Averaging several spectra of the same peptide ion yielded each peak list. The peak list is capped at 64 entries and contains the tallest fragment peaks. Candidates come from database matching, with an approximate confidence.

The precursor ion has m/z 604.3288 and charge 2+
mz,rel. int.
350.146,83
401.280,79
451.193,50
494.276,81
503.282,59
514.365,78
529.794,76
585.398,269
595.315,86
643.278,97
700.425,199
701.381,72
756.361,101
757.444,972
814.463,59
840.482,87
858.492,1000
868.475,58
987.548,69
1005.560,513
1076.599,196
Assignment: MAFTGDALIIR [secure]
Modified residues: none; Share of listed intensity explained: 91%; Residues the ladder does not order: I9-R11
Assignments: 350.146 = b(3)+, 401.280 = y(3)+, 451.193 = b(4)+, 494.276 = y(9)-H2O++, 503.282 = y(9)++, 514.365 = y(4)+, 529.794 = y(10)-H2O++, 585.398 = y(5)+, 595.315 = p-H2O++, 700.425 = y(6)+, 757.444 = y(7)+, 840.482 = y(8)-H2O+, 858.492 = y(8)+, 987.548 = y(9)-H2O+, 1005.560 = y(9)+, 1076.599 = y(10)+

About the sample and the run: Species sampled: Zea mays. The method of fragmentation was CID.